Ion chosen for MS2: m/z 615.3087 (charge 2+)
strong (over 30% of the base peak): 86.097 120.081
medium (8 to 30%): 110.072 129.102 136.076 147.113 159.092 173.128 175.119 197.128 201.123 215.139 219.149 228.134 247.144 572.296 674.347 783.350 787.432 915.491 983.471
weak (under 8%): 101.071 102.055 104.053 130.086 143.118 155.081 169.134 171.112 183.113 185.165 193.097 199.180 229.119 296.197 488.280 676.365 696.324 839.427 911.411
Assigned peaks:
147.11,y1+ +K
696.32,y6+
783.35,y7+ +S
983.47,y9+ +SL
247.14,b2+ +VF
129.10,y1-H2O+
130.09,y1-NH3+
219.15,a2+
173.13,int(SL-CO)
183.11,int(SL-H2O)
201.12,int(SL)
86.10,L/I immonium
102.06,E immonium
120.08,F immonium
Best match: VFSLSAEDFSK (fair, 70%)
Precursor neutral mass: 1228.603 Da

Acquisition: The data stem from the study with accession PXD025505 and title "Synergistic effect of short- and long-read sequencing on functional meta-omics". Experimental condition: organism: human gut metagenome; material: feces; clinical group: healthy; extract: protein fraction from sequential DNA/RNA/protein extraction, in-gel tryptic digest. Proteins were subjected to digestion with trypsin. The instrument used was Q Exactive HF.